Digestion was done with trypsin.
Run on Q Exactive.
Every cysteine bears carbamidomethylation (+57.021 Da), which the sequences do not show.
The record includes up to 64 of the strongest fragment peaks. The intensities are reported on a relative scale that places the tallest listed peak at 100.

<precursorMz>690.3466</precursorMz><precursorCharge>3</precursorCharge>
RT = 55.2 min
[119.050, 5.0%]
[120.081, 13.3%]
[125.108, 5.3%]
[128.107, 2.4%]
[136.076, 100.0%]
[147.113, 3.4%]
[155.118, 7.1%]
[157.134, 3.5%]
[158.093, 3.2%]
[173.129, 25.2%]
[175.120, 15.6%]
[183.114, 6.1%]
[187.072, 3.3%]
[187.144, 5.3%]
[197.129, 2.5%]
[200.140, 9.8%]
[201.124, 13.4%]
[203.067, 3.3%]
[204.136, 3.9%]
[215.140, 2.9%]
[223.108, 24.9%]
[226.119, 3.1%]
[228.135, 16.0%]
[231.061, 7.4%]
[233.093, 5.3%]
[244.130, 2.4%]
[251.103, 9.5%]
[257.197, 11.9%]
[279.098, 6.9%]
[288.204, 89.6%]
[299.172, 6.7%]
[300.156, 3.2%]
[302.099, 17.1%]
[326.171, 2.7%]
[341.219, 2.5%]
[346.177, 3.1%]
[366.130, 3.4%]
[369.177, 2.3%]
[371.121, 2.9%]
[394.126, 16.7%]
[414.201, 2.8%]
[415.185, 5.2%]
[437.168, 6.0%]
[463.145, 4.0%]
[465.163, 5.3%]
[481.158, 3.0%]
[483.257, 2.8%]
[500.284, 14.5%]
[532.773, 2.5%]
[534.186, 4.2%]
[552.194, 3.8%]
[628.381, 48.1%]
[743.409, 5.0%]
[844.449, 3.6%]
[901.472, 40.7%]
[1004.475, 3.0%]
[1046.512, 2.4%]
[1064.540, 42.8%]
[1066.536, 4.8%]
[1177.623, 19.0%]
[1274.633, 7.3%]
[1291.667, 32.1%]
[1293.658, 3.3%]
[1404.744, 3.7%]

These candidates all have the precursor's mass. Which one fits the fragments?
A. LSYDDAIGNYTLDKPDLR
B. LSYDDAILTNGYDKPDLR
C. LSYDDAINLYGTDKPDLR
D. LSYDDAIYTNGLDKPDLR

C, which is LSYDDAINLYGTDKPDLR. Matched ions (b and y): 8 for A, 8 for B, 13 for C and 8 for D.

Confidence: 99%
Assigned peaks: 136.076 -> imm. Y; 288.204 -> y2; 628.381 -> y5; 1064.540 -> y9; 901.472 -> y8; 1291.667 -> y11; 173.129 -> a2; 223.108 -> int. SY-CO; 1177.623 -> y10; 302.099 -> int. DDA; 394.126 -> int. YDD; 228.135 -> int. IN; 175.120 -> y1; 500.284 -> y4; 201.124 -> b2; 200.140 -> int. IN-CO; 251.103 -> int. SY; 231.061 -> int. DD; 1274.633 -> y11-NH3; 279.098 -> int. YD; 299.172 -> int. AIN; 183.114 -> b2-H2O; 437.168 -> int. YGTD; 465.163 -> int. YDDA; 233.093 -> int. SY-H2O; 415.185 -> int. DDAI; 743.409 -> y6; 1404.744 -> y12; 844.449 -> y7; 366.130 -> int. SYD; 203.067 -> int. DD-CO; 187.072 -> int. DA; 300.156 -> int. DAI; 158.093 -> y1-NH3; 346.177 -> b3-H2O; 481.158 -> int. SYDD; 483.257 -> y4-NH3; 414.201 -> int. DAIN; 326.171 -> int. PDL; 532.773 -> y9(2+); 341.219 -> int. INL; 244.130 -> int. DK